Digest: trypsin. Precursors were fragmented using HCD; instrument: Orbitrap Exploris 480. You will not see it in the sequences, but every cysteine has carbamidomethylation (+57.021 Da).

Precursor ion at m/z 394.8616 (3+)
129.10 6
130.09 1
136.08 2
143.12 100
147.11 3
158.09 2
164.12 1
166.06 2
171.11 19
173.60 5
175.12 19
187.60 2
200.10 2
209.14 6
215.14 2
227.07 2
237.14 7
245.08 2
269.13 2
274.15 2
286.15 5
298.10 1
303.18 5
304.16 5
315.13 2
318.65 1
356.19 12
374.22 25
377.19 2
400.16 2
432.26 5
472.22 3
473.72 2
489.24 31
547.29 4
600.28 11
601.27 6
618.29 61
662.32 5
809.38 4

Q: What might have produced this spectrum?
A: HVHFDDKER
Chance of being right: 0.99
Next best: none found

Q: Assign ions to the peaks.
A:
- b5-H2O, 618.29
- y1, 175.12
- b3-H2O, 356.19
- b2, 237.14
- a2, 209.14
- y3, 432.26
- y5, 662.32
- y2-H2O, 286.15
- y2, 304.16
- y4, 547.29
- y6, 809.38
- y4++, 274.15
- y1-NH3, 158.09
- y7++, 473.72
- internal HFD, 400.16
- b3++, 187.60
- b5++, 318.65

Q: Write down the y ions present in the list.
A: y1, y2, y3, y4, y5, y6 and y7.

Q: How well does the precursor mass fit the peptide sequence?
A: Calc. m/z 394.8599, error +4.4 ppm.